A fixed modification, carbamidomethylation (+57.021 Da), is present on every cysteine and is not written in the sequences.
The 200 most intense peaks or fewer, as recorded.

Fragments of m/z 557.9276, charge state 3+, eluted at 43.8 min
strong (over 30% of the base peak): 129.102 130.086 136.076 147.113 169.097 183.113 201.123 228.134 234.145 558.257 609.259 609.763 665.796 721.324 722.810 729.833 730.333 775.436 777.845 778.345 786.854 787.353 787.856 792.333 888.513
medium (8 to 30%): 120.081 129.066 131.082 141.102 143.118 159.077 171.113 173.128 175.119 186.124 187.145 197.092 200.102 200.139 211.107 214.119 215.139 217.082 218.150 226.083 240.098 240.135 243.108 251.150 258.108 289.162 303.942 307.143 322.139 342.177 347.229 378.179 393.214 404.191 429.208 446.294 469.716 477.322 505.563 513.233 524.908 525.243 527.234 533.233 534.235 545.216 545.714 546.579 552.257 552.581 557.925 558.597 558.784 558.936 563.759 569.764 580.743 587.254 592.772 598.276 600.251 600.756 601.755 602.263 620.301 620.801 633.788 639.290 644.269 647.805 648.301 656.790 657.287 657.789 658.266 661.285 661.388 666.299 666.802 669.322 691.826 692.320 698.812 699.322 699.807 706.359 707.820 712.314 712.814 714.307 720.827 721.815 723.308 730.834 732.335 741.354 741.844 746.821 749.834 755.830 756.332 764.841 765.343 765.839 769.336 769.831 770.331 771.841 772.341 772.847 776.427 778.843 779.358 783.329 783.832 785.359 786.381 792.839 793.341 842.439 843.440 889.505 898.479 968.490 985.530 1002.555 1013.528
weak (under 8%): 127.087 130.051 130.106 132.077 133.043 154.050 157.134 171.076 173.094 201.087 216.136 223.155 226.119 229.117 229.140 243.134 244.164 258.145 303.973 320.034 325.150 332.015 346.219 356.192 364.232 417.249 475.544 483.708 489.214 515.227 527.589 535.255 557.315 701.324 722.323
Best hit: VNQIGSVTESLQACK plus a calcium ion in place of two protons (+37.947 Da), site not determined, tentative, 45% / VNQIGSVTESIQACK, carrying a calcium ion in place of two protons (+37.947 Da) at an undetermined site, tentative, 45%
These differ only by I and L, which have the same mass.
Observed mass: 1670.761 Da
Assignments (top candidate): 147.113: y1, 307.143: y2, 378.179: y3, 706.359: y6, 609.259: y11++, 665.796: y12++, 729.833: y13++, 786.854: y14++, 524.908: y14+++, 214.119: b2, 342.177: b3, 129.102: y1-H2O, 130.086: y1-NH3, 489.214: y4-NH3, 600.251: y11-H2O++, 657.287: y12-NH3++, 720.827: y13-H2O++, 721.324: y13-NH3++, 777.845: y14-H2O++, 778.345: y14-NH3++, 197.092: b2-NH3, 325.150: b3-NH3, 186.124: a2, 552.257: parent-NH3+++, 557.925: parent+++, 240.135: IGS-H2O internal, 258.145: IGS internal, 356.192: NQI internal, 133.043: C(cam) immonium, 130.106: y1-H2O 13C, 525.243: y14+++ 13C, 558.257: parent+++ 13C, 600.756: y11-H2O++ 13C, 609.763: y11++ 13C, 657.789: y12-NH3++ 13C, 666.299: y12++ 13C, 666.802: y12++ 13C2, 730.333: y13++ 13C, 730.834: y13++ 13C2, 778.843: y14-NH3++ 13C, 787.353: y14++ 13C, 787.856: y14++ 13C2

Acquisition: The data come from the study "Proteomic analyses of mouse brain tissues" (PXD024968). Species of origin: Mus musculus. Digestion enzyme: trypsin. MS instrument: Q Exactive HF | fragmentation: HCD.